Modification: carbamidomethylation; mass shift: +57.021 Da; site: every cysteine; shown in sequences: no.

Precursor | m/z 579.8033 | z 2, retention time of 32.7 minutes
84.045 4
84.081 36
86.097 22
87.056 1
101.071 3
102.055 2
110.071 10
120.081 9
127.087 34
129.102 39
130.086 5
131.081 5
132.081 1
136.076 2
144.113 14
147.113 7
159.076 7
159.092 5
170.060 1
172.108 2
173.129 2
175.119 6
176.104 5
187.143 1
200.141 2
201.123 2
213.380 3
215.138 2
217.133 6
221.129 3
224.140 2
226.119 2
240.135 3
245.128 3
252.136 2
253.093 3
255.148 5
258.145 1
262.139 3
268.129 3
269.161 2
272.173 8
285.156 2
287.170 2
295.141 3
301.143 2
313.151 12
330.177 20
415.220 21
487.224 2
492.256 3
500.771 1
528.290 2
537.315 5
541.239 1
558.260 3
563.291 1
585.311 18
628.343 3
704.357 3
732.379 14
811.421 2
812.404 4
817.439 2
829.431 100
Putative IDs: {"SAK[Carbamyl]PFGGQAPR": "90%"}
PTMs: carbamylation on K3 | Chemical formula: C50H79N17O15 | Share of listed intensity explained: 50% | Bonds covered: 7 of 10 | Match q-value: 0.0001 | Precursor neutral mass: 1157.592 Da | Stretches of unproven order: S1-A2, G7-A9
Assignments: 175.12 y1; 272.17 y2; 528.29 y5; 585.31 y6; 732.38 y7; 829.43 y8; 415.22 y8(2+); 500.77 y9(2+); 159.08 b2; 330.18 b3; 255.15 y2-17; 812.40 y8-17; 492.26 y9-17(2+); 313.15 b3-17; 131.08 a2; 217.13 int PF-28; 245.13 int PF; 269.16 int K[Carbamyl]P; 84.05 imm Q-17; 101.07 imm Q; 120.08 imm F

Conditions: Sample species: Dreissena polymorpha. Proteins were cut into peptides with trypsin. Acquisition instrument: Q Exactive.